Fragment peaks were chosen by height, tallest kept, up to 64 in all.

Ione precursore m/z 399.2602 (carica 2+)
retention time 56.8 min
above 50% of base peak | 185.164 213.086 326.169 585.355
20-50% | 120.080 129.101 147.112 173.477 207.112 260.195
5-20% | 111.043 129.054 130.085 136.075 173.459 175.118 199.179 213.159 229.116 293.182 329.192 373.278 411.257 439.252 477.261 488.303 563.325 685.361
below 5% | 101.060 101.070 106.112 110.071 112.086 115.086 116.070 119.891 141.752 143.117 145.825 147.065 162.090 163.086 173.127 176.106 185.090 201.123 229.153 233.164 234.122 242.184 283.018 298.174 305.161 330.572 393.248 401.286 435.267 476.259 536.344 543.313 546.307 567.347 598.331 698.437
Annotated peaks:
- y1 +K, 147.11
- y2 +I, 260.20
- y3 +L, 373.28
- y4 +D, 488.30
- y5 +P, 585.36
- y5++, 293.18
- y6 +L, 698.44
- b2 +VL, 213.16
- y1-H2O, 129.10
- y1-NH3, 130.09
- y2-H2O, 242.18
- y5-H2O, 567.35
- a2, 185.16
- internal-LPD, 326.17
- internal-LPDL, 439.25
Proposed peptide: VLPDLIK, 99%
Monoisotopic mass: 796.5058 Da
Mass error: +0.0 ppm
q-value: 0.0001
Measured neutral mass: 796.506 Da
Residues whose order the peaks leave open: none

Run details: This one is from Labeo rohita. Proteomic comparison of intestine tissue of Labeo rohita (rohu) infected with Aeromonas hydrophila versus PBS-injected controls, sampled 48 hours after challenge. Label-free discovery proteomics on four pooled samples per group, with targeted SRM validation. Sample conditions: material: intestine tissue; treatment: vehicle (PBS injection); time: 48 hours post infection. The sample was digested using trypsin. Run on Orbitrap Fusion, fragmented with HCD.